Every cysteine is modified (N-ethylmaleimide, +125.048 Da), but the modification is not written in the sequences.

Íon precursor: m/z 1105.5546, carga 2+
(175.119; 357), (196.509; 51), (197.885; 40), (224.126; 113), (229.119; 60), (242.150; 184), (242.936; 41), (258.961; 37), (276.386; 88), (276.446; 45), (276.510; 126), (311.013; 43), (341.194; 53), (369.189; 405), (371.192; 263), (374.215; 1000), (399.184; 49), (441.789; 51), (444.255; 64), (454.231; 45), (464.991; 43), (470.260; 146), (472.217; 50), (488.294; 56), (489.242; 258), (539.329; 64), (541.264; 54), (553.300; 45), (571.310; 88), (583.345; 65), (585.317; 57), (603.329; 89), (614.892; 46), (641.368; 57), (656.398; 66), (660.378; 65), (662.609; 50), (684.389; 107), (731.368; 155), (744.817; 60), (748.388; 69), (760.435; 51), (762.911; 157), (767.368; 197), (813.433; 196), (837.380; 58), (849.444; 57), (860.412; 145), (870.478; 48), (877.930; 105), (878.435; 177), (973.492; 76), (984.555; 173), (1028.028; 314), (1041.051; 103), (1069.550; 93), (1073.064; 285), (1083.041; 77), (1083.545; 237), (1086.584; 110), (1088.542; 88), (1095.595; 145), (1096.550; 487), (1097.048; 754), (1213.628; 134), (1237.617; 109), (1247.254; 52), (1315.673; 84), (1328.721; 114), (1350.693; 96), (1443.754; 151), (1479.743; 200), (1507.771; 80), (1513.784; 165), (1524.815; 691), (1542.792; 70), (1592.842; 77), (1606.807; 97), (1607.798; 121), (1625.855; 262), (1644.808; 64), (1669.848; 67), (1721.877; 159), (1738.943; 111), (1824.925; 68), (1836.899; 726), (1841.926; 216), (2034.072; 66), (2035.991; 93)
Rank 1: [+26.0157]-EGRPTAEQQTLIELEDQAR
Estimated probability: 80%
Other contenders: none of these, 20%
Precursor neutral mass: 2209.095 Da
Fragment ions: 175.119 -> y(1) | 374.215 -> y(3) | 489.242 -> y(4) | 731.368 -> y(6) | 860.412 -> y(7) | 973.492 -> y(8) | 1086.584 -> y(9) | 1443.754 -> y(12) | 1841.926 -> y(16) | 1028.028 -> y(18)²⁺ | 369.189 -> b(3) | 767.368 -> b(7) | 1237.617 -> b(11) | 1350.693 -> b(12) | 1479.743 -> b(13) | 1592.842 -> b(14) | 1721.877 -> b(15) | 1836.899 -> b(16) | 2035.991 -> b(18) | 472.217 -> y(4)-NH3 | 1069.550 -> y(9)-NH3 | 585.317 -> y(10)-H2O²⁺ | 341.194 -> a(3) | 1096.550 -> precursor-H2O²⁺ | 1097.048 -> precursor-NH3²⁺ | 399.184 -> int PTAE

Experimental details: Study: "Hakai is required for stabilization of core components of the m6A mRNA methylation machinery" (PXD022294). Species sampled: Drosophila melanogaster. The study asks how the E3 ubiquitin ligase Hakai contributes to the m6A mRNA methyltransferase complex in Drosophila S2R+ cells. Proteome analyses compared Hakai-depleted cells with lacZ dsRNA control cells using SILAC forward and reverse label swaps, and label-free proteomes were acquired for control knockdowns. Recorded for this sample: strain: S2R+; material: cells; genotype: control knockdown (lacZ dsRNA). Digestion was done with trypsin. Peptides were fragmented with HCD and the spectra were recorded on Q Exactive Plus.